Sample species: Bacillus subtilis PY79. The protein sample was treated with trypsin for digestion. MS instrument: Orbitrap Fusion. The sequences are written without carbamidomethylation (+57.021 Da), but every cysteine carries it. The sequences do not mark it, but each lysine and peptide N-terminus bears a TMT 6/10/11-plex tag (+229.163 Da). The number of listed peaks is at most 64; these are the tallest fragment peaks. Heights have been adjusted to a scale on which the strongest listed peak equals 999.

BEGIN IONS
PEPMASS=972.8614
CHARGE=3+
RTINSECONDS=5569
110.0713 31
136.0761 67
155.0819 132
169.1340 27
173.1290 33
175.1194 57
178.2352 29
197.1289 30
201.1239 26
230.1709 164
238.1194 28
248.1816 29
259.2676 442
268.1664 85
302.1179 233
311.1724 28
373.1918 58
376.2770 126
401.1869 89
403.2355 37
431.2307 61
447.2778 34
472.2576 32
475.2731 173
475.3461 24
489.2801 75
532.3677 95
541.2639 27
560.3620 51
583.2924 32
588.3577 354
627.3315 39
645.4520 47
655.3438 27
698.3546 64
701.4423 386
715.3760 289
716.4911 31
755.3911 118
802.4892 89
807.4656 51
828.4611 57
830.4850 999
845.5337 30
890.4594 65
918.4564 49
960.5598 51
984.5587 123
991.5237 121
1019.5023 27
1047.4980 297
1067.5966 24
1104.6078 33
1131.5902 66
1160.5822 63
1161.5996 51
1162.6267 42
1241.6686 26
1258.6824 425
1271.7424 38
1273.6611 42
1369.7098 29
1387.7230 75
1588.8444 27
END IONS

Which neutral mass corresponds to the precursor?
A neutral mass of 2915.562 Da follows from (m/z − 1.00728) × 3.

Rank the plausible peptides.
SSAILEPGM[Oxidation]VVTVEPGIYIPETGGVR
Estimated confidence: confident, 99%
Also possible: n/a

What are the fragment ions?
175.12 -> y1 +R; 489.28 -> y5; 715.38 -> y7 +PE; 828.46 -> y8 +I; 991.52 -> y9 +Y; 1104.61 -> y10 +I; 1258.68 -> y12 +PG; 1387.72 -> y13 +E; 475.27 -> b3 +SSA; 588.36 -> b4 +I; 701.44 -> b5 +L; 830.49 -> b6 +E; 984.56 -> b8 +PG; 1131.59 -> b9 +M[Oxidation]; 472.26 -> y5-NH3; 698.35 -> y7-NH3; 1369.71 -> y13-H2O; 1067.60 -> b9-CH4SO; 447.28 -> a3; 560.36 -> a4; 802.49 -> a6; 155.08 -> internal PG; 173.13 -> internal VT-CO; 201.12 -> internal VT; 268.17 -> internal PGI; 302.12 -> internal PGM[Oxidation]; 401.19 -> internal PGM[Oxidation]V; 431.23 -> internal PGIY; 541.26 -> internal PETGGV; 136.08 -> imm(Y); 230.17 -> tag ion

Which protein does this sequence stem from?
Uncharacterized peptidase YqhT (yqhT, P54518), residues 303 to 328.

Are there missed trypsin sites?
No.